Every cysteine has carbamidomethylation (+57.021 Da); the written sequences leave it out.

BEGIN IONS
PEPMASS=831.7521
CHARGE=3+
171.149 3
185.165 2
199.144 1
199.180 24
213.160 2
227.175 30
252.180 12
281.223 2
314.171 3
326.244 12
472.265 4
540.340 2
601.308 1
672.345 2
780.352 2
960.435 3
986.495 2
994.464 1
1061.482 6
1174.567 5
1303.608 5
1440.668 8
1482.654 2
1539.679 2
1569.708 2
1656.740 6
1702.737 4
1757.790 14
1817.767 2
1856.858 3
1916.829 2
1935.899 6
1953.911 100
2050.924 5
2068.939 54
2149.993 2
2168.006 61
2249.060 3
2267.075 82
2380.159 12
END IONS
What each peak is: 252.180 -> y2+; 472.265 -> y4+; 601.308 -> y5+; 672.345 -> y6+; 960.435 -> y8+; 1061.482 -> y9+; 1174.567 -> y10+; 1303.608 -> y11+; 1440.668 -> y12+; 1569.708 -> y13+; 1656.740 -> y14+; 1757.790 -> y15+; 1856.858 -> y16+; 1953.911 -> y17+; 2068.939 -> y18+; 2168.006 -> y19+; 2267.075 -> y20+; 2380.159 -> y21+; 227.175 -> b2+; 326.244 -> b3+; 540.340 -> b5+; 1935.899 -> y17-H2O+; 2050.924 -> y18-H2O+; 2149.993 -> y19-H2O+; 2249.060 -> y20-H2O+; 199.180 -> a2+; 171.149 -> int VV-CO; 185.165 -> int LV-CO; 199.144 -> int VV; 213.160 -> int LV; 314.171 -> int VVD
Top hit: ILVVDPVTSEHELTCQAEGYPK[Label:13C(6)15N(2)] (0.99)
Monoisotopic mass: 2492.2348 Da; Precursor error: -0.1 ppm; Share of listed intensity explained: 96%; Backbone bonds with an ion: 18 of 21; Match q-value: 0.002; Taxon: Homo sapiens; Residues the ladder does not order: C15-Q16, G19-Y20, P21-K22

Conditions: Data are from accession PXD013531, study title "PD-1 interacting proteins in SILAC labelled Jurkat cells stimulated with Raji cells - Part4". Biological source: Homo sapiens. The study identifies proteins that interact with PD-1 in Jurkat T cells expressing Twin-Strep-tagged PD-1 after contact with SILAC heavy-labelled Raji B cells, expressing or lacking PD-L1, that present the superantigen SEE. Cells were analysed before stimulation and after 2 min of stimulation, in three independent replicates. Conditions of this sample: strain: Jurkat T cells with heavy-labelled Raji B cells; material: PD-1-OST affinity-purified complexes from cell lysate; extract: Strep-Tactin affinity purification. Protein cleavage by trypsin. Instrument used: Orbitrap Fusion Lumos. Fragment m/z values are singly charged equivalents where a charge could be assigned, and as recorded otherwise.